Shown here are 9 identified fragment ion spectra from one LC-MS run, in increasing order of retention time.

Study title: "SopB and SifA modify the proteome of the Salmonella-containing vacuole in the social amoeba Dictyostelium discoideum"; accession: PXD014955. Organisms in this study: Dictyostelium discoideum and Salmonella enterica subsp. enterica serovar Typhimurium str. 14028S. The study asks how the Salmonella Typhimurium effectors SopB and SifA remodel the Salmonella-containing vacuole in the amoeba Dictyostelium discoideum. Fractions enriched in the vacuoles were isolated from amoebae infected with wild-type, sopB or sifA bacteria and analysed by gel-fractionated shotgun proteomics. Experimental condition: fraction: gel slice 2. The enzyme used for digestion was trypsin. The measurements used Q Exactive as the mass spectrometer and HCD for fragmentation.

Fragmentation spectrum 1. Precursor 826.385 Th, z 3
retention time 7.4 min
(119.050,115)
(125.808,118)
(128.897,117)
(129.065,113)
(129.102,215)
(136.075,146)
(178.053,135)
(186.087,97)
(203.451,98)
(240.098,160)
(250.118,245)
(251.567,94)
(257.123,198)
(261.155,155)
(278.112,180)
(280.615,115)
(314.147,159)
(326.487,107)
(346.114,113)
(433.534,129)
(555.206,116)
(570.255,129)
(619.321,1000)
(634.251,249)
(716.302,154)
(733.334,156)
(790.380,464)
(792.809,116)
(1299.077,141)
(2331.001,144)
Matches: {"NYNNQVQGQQQQQQGNPNFNK with an M+1 precursor": "90%"}
Peak identities:
y1-H2O	129.10
immonium Y	136.08
internal QG	186.09
a2	250.12
internal QQ	257.12
y2	261.16
b2	278.11
internal QGQ	314.15
y5	619.32
b5	634.25
b6-NH3	716.30
b6	733.33
y7	790.38

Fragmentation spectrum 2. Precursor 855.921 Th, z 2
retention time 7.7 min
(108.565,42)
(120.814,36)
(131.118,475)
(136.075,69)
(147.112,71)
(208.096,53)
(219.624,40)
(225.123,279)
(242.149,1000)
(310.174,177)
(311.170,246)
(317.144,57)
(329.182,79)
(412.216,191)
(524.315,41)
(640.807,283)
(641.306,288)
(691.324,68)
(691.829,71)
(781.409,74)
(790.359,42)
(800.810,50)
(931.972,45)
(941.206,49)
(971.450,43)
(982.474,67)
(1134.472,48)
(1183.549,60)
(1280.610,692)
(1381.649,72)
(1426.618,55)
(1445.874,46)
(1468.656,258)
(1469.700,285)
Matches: {"IQSTPSNSNEQTIYK with an M+1 precursor": "99%"}
Peak identities:
immonium Y	136.08
y1	147.11
b2-NH3	225.12
b2	242.15
y2	310.17
b3-H2O	311.17
internal QST	317.14
b3	329.18
b4-H2O	412.22
y4	524.32
y11 2+	640.81
y11 2+ isotope	641.31
y12 2+	691.32
y12 2+ isotope	691.83
y6	781.41
y14-NH3 2+	790.36
y8	982.47
y10	1183.55
y11	1280.61
y12	1381.65

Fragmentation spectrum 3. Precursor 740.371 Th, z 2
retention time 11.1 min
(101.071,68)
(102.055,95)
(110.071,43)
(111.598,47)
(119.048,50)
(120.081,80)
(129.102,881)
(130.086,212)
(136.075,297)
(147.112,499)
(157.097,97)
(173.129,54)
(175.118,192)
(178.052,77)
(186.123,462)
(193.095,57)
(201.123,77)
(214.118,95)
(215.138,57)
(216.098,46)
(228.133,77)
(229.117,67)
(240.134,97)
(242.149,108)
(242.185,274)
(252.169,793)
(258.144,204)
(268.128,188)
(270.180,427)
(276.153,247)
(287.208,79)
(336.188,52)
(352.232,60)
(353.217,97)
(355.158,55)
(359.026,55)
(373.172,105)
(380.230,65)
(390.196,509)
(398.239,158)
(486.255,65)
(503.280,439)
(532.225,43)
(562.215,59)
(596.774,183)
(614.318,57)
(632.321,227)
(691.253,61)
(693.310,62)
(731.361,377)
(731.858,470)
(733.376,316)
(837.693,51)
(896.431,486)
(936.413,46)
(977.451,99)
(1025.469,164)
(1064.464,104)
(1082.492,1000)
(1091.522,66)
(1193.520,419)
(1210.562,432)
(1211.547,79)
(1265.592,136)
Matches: {"[Formyl]-KLQGEYTELNEK": "90%"}
Peak identities:
immonium Q	101.07
immonium E	102.06
a1	129.10
y1-NH3	130.09
immonium Y	136.08
y1	147.11
b1	157.10
internal LN	228.13
internal LQ	242.15
a2	242.19
b2-H2O	252.17
y2-H2O	258.14
b2	270.18
y2	276.15
y3-NH3	373.17
b3-H2O	380.23
y3	390.20
b3	398.24
y4-NH3	486.26
y4	503.28
y10-H2O 2+	596.77
y5-H2O	614.32
y5	632.32
precursor-H2O 2+	731.36
precursor-NH3 2+	731.86
y6	733.38
y7	896.43
b8	977.45
y8	1025.47
y9	1082.49
y10-NH3	1193.52
y10	1210.56

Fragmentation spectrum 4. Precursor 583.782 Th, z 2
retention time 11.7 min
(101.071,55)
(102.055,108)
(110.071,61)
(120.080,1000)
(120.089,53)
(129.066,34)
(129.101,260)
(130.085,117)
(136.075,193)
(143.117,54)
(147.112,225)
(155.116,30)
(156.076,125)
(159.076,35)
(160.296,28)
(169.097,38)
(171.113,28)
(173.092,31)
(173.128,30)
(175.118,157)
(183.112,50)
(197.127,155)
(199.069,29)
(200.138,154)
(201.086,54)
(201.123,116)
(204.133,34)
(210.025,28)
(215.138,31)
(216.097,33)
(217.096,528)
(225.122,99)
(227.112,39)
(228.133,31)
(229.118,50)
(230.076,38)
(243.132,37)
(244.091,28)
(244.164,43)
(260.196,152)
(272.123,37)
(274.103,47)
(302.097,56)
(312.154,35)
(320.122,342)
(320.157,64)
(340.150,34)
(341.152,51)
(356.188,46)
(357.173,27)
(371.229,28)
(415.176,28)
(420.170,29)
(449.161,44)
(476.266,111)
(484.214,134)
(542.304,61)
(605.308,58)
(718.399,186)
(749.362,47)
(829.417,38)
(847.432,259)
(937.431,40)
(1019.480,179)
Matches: {"FD[Carbamidomethyl]ELESELK": "85%"}
Peak identities:
immonium E	102.06
immonium F	120.08
y1-H2O	129.10
y1-NH3	130.09
y1	147.11
internal EL-CO	215.14
internal EL-H2O	225.12
internal EL	243.13
y2	260.20
internal D[Carbamidomethyl]E	302.10
b2	320.12
y3-H2O	371.23
internal D[Carbamidomethyl]EL	415.18
b3	449.16
y4	476.27
y5	605.31
y6	718.40
y7-H2O	829.42
y7	847.43
y8	1019.48

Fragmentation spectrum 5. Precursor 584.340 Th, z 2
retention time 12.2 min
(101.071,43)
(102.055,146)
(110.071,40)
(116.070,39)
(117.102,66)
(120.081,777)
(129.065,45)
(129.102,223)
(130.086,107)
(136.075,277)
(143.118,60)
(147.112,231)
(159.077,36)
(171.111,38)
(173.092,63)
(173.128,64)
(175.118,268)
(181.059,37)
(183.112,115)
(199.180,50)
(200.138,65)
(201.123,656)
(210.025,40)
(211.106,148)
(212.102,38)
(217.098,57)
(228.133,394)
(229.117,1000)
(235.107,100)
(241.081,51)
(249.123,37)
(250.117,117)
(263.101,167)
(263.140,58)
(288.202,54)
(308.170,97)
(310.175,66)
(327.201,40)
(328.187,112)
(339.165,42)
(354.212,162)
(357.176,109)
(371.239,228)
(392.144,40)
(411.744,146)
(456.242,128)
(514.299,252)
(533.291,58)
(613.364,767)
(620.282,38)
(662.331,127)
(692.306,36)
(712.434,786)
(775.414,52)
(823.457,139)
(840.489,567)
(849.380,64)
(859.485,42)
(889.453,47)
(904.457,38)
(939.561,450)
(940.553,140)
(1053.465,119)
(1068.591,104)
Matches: {"VEVQVVE[Methyl]PVR": "90%"}
Peak identities:
immonium Q	101.07
immonium E	102.06
y1	175.12
internal VQ-CO	200.14
a2	201.12
b2-H2O	211.11
internal VQ	228.13
b2	229.12
b3-H2O	310.18
internal VQV	327.20
b3	328.19
internal EVQ-H2O	339.17
y3-NH3	354.21
internal EVQ	357.18
y3	371.24
y7-H2O 2+	411.74
b4	456.24
y4	514.30
y5	613.36
y6	712.43
y7-NH3	823.46
y7	840.49
y8	939.56
y9	1068.59

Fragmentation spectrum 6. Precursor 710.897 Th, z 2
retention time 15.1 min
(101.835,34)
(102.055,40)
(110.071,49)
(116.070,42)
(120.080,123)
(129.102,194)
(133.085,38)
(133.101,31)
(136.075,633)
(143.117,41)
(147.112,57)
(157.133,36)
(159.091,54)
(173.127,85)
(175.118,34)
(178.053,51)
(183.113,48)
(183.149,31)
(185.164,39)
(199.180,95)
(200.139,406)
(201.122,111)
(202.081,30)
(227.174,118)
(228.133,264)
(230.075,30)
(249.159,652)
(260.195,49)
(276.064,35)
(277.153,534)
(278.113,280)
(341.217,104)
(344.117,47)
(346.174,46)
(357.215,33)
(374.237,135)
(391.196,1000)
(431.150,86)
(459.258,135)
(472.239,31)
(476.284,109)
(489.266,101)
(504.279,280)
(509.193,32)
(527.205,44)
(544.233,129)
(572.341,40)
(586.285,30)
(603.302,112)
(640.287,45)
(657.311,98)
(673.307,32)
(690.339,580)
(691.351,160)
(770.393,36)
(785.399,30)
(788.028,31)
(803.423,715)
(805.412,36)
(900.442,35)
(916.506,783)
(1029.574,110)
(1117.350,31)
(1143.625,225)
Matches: {"IYNIIISNDNIK with an M+1 precursor": "99%"}
Peak identities:
y1-H2O	129.10
immonium Y	136.08
y1	147.11
internal IS-CO	173.13
internal IS-H2O	183.11
internal II-CO	199.18
internal NI-CO	200.14
internal IS	201.12
internal SN	202.08
internal II	227.17
internal NI	228.13
internal ND	230.08
a2	249.16
y2	260.20
b2	277.15
internal YN	278.11
internal NII	341.22
internal NDN	344.12
y3-NH3	357.22
y3	374.24
b3	391.20
internal SNDN	431.15
y4-NH3	472.24
a4	476.28
y4	489.27
b4	504.28
y5-NH3	586.29
y5	603.30
y6-NH3	673.31
y6	690.34
y7	803.42
y8	916.51
y9	1029.57
y10	1143.63

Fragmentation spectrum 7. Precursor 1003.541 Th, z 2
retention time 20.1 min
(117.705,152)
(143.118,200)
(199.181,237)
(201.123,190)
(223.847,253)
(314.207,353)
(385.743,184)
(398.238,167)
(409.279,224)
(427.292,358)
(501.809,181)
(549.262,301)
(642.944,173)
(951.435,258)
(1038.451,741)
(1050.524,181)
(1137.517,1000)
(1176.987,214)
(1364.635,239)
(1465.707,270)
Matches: {"ILSLLTNIVSSTDVSGGGSGK with an M+1 precursor": "90%"}
Peak identities:
a2	199.18
internal LS	201.12
b3	314.21
b4-H2O	409.28
b4	427.29
y7	549.26
y11	951.44
y12	1038.45
y16	1465.71

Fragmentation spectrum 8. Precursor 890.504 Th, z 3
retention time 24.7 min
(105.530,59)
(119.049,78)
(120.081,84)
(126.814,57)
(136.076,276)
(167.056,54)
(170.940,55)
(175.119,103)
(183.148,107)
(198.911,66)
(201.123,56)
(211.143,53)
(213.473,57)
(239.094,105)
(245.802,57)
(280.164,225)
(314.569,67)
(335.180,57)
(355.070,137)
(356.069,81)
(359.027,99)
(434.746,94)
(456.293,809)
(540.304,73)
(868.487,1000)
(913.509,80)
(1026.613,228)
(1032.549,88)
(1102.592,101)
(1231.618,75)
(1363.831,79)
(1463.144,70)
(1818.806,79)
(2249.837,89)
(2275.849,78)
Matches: {"LISTIQSLGLPLSIEAYPSIDPALR with an M+2 precursor": "90%"}
Peak identities:
immonium Y	136.08
y1	175.12
internal LP-CO	183.15
internal IS	201.12
internal LP	211.14
y8 2+	434.75
y4	456.29
internal PLSIE	540.30
y8	868.49
b10	1026.61
y10	1102.59
y11	1231.62

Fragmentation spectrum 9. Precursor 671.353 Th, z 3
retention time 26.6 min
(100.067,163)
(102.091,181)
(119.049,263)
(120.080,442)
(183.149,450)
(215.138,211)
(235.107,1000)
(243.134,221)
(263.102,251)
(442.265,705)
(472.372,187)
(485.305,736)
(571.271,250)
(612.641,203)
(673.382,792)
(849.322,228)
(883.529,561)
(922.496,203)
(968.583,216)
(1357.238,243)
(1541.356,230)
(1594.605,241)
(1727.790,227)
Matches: {"DFLEYLFEAPLSTPIQK with an M+1 precursor": "90%"}
Peak identities:
immonium F	120.08
internal LE-CO	215.14
a2	235.11
internal LE	243.13
b2	263.10
y8 2+	442.27
y4	485.31
y6	673.38
y8	883.53